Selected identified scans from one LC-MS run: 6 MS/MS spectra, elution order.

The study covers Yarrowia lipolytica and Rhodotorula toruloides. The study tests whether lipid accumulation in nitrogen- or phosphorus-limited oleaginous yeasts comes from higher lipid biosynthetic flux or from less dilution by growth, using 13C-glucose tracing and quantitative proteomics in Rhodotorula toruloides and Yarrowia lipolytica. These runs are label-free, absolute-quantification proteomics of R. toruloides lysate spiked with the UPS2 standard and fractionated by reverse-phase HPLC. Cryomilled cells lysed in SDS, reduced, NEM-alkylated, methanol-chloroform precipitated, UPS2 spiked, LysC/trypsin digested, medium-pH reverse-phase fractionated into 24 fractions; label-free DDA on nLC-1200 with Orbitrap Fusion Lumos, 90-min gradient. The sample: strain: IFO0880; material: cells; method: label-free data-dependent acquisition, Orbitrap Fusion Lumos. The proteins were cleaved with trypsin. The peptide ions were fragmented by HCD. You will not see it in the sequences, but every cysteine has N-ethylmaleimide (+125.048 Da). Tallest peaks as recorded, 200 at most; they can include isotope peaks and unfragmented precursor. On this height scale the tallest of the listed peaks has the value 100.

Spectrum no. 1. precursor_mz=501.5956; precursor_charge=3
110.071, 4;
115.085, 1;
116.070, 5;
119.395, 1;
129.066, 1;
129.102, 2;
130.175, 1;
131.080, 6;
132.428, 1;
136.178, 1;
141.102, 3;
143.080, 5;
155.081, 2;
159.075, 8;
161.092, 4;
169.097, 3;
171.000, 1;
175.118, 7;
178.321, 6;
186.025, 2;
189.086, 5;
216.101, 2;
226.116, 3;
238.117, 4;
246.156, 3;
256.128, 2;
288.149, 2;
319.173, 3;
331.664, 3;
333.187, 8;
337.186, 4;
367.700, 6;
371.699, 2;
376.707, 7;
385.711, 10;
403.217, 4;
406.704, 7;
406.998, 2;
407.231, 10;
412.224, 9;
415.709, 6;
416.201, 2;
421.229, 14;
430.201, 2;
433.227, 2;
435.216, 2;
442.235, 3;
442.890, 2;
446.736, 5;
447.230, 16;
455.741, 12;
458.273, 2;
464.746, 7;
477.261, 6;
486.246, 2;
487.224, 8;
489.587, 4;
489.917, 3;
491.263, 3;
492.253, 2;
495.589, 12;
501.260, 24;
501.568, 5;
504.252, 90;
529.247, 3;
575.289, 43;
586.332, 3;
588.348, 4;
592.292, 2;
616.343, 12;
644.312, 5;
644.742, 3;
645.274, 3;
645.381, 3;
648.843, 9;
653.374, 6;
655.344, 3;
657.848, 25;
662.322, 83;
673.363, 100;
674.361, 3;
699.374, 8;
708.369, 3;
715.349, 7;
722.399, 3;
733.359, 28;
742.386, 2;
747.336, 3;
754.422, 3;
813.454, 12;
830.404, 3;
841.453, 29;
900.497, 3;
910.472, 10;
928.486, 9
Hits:
1. STLRSAGPASAGNSAR	99%
Fragment matches:
int AG	129.066
int SA-CO	131.080
int PA-CO	141.102
int GP	155.081
int SA	159.075
a2	161.092
int PA	169.097
y1	175.118
b2	189.086
int AGP	226.116
int PAS-H2O	238.117
y2	246.156
int PAS	256.128
y6²⁺	288.149
y7²⁺	331.664
y3	333.187
b7²⁺	337.186
b8-H2O²⁺	376.707
b8²⁺	385.711
y9-H2O²⁺	406.704
b9-H2O²⁺	412.224
y9²⁺	415.709
b9²⁺	421.229
y4-NH3	430.201
y10-H2O²⁺	435.216
y4	447.230
b10-H2O²⁺	455.741
b4	458.273
b10²⁺	464.746
y5-H2O	486.246
y5-NH3	487.224
b11-H2O²⁺	491.263
parent-H2O³⁺	495.589
y5	504.252
y6	575.289
a6	588.348
b6	616.343
y7-H2O	644.312
y14-H2O²⁺	648.843
y14²⁺	657.848
y7	662.322
b7	673.363
b7 iso1	674.361
y15²⁺	708.369
y8-H2O	715.349
y8	733.359
a9	813.454
y9	830.404
b9	841.453
b10-H2O	910.472
b10	928.486

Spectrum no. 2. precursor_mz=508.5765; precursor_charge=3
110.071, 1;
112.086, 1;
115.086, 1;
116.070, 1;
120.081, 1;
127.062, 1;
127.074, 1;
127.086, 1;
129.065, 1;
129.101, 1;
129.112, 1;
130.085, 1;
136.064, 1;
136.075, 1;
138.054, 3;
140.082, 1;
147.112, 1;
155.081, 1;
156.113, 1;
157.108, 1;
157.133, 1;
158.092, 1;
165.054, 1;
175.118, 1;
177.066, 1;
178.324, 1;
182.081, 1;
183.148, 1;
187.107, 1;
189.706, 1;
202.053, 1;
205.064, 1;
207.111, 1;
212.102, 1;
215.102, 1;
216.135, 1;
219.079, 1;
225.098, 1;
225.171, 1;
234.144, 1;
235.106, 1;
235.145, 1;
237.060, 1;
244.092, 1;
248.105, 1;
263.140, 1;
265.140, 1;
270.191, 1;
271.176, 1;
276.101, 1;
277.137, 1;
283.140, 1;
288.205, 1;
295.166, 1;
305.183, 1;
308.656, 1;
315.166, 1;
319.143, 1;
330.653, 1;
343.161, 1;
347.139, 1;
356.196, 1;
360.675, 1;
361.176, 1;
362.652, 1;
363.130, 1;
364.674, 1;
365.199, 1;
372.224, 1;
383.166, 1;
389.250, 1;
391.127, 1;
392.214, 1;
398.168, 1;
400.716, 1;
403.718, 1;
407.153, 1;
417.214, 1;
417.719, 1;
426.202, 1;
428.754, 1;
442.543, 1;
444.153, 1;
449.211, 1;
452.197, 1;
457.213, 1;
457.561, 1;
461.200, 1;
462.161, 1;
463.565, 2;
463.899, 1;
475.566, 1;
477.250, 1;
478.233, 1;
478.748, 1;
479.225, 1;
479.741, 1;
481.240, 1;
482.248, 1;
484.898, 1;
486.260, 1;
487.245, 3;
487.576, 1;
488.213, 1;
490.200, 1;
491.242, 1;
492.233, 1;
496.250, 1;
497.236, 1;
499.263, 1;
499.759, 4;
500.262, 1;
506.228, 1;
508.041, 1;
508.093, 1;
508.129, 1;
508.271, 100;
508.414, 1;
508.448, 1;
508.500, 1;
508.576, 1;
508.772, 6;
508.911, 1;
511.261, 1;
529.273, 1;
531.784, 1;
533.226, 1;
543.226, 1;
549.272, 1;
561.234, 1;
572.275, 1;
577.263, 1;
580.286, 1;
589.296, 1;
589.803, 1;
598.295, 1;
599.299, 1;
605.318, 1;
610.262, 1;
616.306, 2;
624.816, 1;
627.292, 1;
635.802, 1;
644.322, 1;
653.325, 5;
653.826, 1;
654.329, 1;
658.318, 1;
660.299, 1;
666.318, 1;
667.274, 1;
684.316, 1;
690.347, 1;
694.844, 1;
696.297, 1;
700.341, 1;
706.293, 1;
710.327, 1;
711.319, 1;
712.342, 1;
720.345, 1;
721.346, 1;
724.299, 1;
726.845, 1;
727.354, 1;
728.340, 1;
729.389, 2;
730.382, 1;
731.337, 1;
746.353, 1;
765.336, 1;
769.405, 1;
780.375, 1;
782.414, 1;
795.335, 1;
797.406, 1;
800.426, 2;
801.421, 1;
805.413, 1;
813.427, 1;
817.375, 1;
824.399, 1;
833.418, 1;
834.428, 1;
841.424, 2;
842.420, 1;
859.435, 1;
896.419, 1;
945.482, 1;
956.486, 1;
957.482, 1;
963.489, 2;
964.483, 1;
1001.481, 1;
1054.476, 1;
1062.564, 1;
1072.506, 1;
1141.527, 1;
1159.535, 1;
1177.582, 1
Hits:
1. AM[+15.9949]GADVYALSHSASK	99%
Fragment matches:
imm H	110.071
int GA	129.065
y1-H2O	129.101
y1-NH3	130.085
imm Y	136.075
y1	147.112
b2-CH4SO	155.081
int DV-CO	187.107
int M[+15.9949]G	205.064
int YA-CO	207.111
b3-CH4SO	212.102
int DV	215.102
y2-H2O	216.135
b2	219.079
int SH	225.098
y2	234.144
int YA	235.106
int VY-CO	235.145
int GAD	244.092
a3	248.105
int VY	263.140
y5²⁺	265.140
b3	276.101
b4-CH4SO	283.140
y3	305.183
y6²⁺	308.656
a4	319.143
int GADV	343.161
b4	347.139
y7-H2O²⁺	356.196
y7²⁺	365.199
int SHSA	383.166
int M[+15.9949]GAD	391.127
y4	392.214
b5-CH4SO	398.168
y8²⁺	400.716
b5-H2O	444.153
b5	462.161
y9²⁺	482.248
y14³⁺	484.898
parent-CH4SO³⁺	487.245
parent-CH4SO³⁺ iso1	487.576
b6-CH4SO	497.236
parent³⁺	508.576
parent³⁺ iso1	508.911
y5-H2O	511.261
y5	529.273
y10²⁺	531.784
b6-H2O	543.226
b6	561.234
y11-H2O²⁺	580.286
y11²⁺	589.296
y11²⁺ iso1	589.803
y6-H2O	598.295
y6	616.306
y12²⁺	624.816
y13-H2O²⁺	644.322
y13²⁺	653.325
y13²⁺ iso1	653.826
y13²⁺ iso2	654.329
b7-CH4SO	660.299
y14-CH4SO²⁺	694.844
b7-H2O	706.293
b7	724.299
y14²⁺	726.845
y7	729.389
b8-CH4SO	731.337
y8-H2O	782.414
b8	795.335
y8	800.426
y9-H2O	945.482
y9	963.489
y10	1062.564
y11	1177.582

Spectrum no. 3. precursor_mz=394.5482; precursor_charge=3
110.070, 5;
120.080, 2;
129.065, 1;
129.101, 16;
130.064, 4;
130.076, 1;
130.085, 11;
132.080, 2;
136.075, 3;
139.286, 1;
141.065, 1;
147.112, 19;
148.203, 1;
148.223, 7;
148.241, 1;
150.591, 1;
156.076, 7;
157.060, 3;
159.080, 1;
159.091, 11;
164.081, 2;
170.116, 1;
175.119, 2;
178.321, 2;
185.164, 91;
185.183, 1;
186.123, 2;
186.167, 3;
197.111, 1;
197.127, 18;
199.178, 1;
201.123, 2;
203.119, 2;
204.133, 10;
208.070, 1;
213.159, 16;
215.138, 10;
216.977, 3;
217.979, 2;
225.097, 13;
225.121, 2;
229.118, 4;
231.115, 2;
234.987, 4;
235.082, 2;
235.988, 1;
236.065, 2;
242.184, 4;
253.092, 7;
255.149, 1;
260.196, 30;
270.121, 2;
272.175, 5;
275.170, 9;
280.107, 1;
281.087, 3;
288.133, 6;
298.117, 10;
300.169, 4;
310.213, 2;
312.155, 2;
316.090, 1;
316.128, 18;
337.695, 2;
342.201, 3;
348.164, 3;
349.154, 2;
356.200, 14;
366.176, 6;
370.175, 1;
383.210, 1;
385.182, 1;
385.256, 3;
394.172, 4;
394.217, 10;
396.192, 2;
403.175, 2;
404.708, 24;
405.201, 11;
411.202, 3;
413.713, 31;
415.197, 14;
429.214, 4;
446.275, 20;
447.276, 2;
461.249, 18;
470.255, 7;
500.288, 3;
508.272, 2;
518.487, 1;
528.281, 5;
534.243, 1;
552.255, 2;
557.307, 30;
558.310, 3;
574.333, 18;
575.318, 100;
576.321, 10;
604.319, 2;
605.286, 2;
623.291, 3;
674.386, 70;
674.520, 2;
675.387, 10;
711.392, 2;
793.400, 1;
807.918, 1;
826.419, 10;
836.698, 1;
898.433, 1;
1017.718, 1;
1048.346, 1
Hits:
1. ELIDHLWAGK	99%
Fragment matches:
imm H	110.070
y1-H2O	129.101
y1-NH3	130.085
y1	147.112
imm W	159.091
y2-H2O	186.123
y2	204.133
a2	215.138
b2-H2O	225.121
y3	275.170
int LID	342.201
y6²⁺	356.200
int IDH	366.176
y7-H2O²⁺	404.708
y7-NH3²⁺	405.201
y7²⁺	413.713
y4	461.249
y8²⁺	470.255
int DHLW	552.255
y5-NH3	557.307
y5-NH3 iso1	558.310
y5	574.333
y6	711.392
y7	826.419

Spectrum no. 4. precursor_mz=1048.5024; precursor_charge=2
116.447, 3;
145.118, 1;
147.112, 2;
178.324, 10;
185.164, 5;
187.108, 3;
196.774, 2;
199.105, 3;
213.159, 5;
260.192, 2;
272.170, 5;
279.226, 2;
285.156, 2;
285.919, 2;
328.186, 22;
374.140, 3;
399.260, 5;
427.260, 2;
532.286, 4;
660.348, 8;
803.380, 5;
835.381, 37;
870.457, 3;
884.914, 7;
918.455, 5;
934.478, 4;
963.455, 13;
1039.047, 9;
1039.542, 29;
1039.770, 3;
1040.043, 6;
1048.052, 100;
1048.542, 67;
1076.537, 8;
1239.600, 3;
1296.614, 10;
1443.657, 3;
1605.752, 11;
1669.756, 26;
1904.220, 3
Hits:
1. LVDVPEM[+15.9949]GYLSTDQPYPR	99%
Fragment matches:
a2	185.164
b2	213.159
y2	272.170
b3	328.186
int PEM[+15.9949]	374.140
a4	399.260
b4	427.260
y4	532.286
y5	660.348
y14-CH4SO²⁺	803.380
y14²⁺	835.381
y15²⁺	884.914
y8	963.455
y9	1076.537
y10	1239.600
y11	1296.614
y12	1443.657
y14-CH4SO	1605.752
y14	1669.756

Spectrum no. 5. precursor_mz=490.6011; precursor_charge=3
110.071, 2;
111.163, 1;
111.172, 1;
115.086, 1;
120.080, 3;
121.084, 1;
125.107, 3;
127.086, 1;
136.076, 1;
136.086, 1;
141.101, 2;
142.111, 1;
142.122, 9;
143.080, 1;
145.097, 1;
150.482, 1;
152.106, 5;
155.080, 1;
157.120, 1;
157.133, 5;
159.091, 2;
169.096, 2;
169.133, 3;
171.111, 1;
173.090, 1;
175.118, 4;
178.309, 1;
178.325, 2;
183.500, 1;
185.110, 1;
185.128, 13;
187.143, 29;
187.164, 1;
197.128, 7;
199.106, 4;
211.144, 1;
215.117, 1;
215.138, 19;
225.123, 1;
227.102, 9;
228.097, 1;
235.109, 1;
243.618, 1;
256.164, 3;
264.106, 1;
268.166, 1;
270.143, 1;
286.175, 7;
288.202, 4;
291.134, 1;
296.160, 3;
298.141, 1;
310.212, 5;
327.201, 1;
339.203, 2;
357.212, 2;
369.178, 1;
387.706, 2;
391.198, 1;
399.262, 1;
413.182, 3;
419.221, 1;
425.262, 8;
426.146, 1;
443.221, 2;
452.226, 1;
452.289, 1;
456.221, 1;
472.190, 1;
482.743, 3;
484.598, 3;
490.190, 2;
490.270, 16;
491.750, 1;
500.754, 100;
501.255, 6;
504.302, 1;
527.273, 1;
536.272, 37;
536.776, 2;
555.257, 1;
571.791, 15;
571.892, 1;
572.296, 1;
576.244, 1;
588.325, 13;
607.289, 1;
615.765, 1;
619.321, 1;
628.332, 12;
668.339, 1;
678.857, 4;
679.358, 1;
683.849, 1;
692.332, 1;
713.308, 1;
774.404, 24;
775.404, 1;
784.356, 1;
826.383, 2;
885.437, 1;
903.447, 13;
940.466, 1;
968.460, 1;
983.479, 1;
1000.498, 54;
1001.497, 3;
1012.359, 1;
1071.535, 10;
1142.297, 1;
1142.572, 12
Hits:
1. LTLAAPEWYHLR	99%
Fragment matches:
imm H	110.071
int AA-CO	115.086
imm Y	136.076
int AP-CO	141.101
int AA	143.080
int LA-CO	157.133
imm W	159.091
int AP	169.096
y1	175.118
int LA	185.128
a2	187.143
b2-H2O	197.128
int PE-CO	199.106
b2	215.138
int PE	227.102
int LAA	256.164
int TLA-H2O	268.166
int TLA	286.175
y2	288.202
int APE	298.141
b3-H2O	310.212
int TLAA	357.212
int AAPE	369.178
y5²⁺	387.706
b4	399.262
int PEW	413.182
y10³⁺	419.221
y3	425.262
y6-H2O²⁺	443.221
y6²⁺	452.226
b5-H2O	452.289
parent-H2O³⁺	484.598
y7²⁺	500.754
y7²⁺ iso1	501.255
y8²⁺	536.272
y8²⁺ iso1	536.776
y9²⁺	571.791
y9²⁺ iso1	572.296
int PEWY	576.244
y4	588.325
y10-H2O²⁺	619.321
y10²⁺	628.332
y11²⁺	678.857
y11²⁺ iso1	679.358
int PEWYH	713.308
y5	774.404
y5 iso1	775.404
int PEWYHL	826.383
y6-H2O	885.437
y6	903.447
y7-NH3	983.479
y7	1000.498
y7 iso1	1001.497
y8	1071.535
y9	1142.572

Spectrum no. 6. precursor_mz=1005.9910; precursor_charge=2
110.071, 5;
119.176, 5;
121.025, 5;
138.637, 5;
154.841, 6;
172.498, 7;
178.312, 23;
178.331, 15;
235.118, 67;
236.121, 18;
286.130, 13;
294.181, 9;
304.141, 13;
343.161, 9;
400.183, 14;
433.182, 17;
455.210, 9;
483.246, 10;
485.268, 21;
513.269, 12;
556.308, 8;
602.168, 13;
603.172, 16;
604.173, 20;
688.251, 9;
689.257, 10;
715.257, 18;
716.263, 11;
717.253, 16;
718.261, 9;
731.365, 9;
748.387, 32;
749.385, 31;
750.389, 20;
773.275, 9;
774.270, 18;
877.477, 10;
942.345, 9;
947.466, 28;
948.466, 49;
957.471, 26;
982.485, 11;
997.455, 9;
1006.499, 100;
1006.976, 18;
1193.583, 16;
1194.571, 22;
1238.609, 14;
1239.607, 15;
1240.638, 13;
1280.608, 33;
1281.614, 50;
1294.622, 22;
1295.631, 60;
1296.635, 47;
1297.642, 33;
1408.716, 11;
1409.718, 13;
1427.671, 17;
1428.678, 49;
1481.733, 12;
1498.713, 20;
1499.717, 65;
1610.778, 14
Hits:
1. LGGDGIAFSSDDAEFVIAAR	90%
Fragment matches:
b4	343.161
b5	400.183
a6	485.268
b6	513.269
b8	731.365
y11	1193.583
y12	1280.608
y12 iso1	1281.614
y13	1427.671
y14	1498.713